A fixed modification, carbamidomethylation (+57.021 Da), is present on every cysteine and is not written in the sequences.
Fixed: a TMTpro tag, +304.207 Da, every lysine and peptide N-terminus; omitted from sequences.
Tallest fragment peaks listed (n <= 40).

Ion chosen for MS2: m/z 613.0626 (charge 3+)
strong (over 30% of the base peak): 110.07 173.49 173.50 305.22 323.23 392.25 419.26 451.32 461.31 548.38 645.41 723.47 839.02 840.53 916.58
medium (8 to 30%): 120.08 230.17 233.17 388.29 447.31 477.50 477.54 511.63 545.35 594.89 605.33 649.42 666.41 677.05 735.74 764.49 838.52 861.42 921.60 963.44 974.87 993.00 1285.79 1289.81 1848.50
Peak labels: 451.32: y1 | 548.38: y2 | 649.42: y3 | 916.58: y6 | 723.47: y8^2 | 392.25: b1 | 921.60: b3 | 461.31: b3^2 | 545.35: b5^2 | 594.89: b6^2 | 1289.81: b7 | 645.41: b7^2 | 305.22: whole tag
Peptide call: SPKPAVTPK
Conf.: confident, 99%
Share of listed intensity explained: 43% | Cleavages seen: 6 of 8 | Source protein: Nucleolar and coiled-body phosphoprotein 1 (Nolc1, E9Q5C9) | Residues: 394-402

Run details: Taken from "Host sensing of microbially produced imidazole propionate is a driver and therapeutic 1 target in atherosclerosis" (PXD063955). Species: Mus musculus. Digestion enzyme: trypsin. Mass spectrometer Orbitrap Fusion, fragmentation HCD.